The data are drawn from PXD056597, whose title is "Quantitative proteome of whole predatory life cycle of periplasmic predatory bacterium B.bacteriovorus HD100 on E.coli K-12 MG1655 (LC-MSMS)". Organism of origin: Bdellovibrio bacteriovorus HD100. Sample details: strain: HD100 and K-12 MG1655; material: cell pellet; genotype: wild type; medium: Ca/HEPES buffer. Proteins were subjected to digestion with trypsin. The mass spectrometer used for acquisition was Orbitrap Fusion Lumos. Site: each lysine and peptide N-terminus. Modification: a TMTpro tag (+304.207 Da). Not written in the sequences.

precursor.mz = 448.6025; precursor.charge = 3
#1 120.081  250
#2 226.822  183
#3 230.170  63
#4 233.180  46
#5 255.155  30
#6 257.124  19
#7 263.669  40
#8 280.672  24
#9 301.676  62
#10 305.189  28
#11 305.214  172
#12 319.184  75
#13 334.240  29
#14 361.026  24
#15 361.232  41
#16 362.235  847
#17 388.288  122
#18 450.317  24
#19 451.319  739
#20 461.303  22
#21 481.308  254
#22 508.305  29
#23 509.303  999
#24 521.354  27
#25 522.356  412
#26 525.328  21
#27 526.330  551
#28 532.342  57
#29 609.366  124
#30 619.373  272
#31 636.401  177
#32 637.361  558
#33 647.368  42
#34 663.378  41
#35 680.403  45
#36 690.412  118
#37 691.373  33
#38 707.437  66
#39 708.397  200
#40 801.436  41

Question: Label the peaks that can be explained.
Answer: {"y1": 451.319, "y2": 522.356, "y3": 636.401, "y4": 707.437, "b1": 362.235, "b2": 509.303, "b3": 637.361, "b4": 708.397, "y3-17": 619.373, "y4-17": 690.412, "b4-17": 691.373, "a1": 334.240, "a2": 481.308, "a3": 609.366, "a4": 680.403, "internal ANA": 257.124, "imm(F)": 120.081, "intact tag": 305.214}

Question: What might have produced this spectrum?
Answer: GFQANAK
Certainty: 99%
Close rivals: nothing close

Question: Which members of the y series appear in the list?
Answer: y1, y2, y3 and y4.